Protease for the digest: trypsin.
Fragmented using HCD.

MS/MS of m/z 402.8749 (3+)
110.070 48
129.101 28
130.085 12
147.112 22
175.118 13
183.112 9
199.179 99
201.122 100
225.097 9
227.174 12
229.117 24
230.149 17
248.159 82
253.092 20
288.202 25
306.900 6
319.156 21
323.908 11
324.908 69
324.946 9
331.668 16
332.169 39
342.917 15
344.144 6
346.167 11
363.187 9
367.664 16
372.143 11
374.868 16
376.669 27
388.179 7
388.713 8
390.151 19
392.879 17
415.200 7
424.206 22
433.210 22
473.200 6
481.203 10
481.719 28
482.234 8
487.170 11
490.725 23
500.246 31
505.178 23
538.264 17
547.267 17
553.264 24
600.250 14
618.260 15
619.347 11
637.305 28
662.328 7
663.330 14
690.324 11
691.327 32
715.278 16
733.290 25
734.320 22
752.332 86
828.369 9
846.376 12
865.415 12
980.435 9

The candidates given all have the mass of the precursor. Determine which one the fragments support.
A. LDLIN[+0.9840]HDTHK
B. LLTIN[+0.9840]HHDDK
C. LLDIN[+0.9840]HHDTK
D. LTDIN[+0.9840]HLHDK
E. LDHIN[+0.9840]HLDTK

Select C (LLDIN[+0.9840]HHDTK). Totals of matched b and y ions: 10 for A, 5 for B, 14 for C, 2 for D and 5 for E.

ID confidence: high, 99%
Annotation: {"201.122": "int(LD-CO)", "199.179": "a2", "752.332": "y6", "248.159": "y2", "110.070": "immonium H", "500.246": "y4", "481.719": "y8-H2O++", "637.305": "y5", "129.101": "y1-H2O", "376.669": "y6++", "229.117": "int(LD)", "490.725": "y8++", "505.178": "int(N[+0.9840]HHD)", "734.320": "y6-H2O", "147.112": "y1", "424.206": "y7-H2O++", "433.210": "y7++", "319.156": "y5++", "253.092": "int(N[+0.9840]H)", "390.151": "int(N[+0.9840]HH)", "547.267": "y9++", "538.264": "y9-H2O++", "230.149": "y2-H2O", "367.664": "y6-H2O++", "865.415": "y7", "130.085": "y1-NH3", "227.174": "b2", "481.203": "int(DIN[+0.9840]H)", "363.187": "y3", "980.435": "y8", "225.097": "int(N[+0.9840]H-CO)", "482.234": "y4-H2O", "344.144": "int(DIN[+0.9840])"}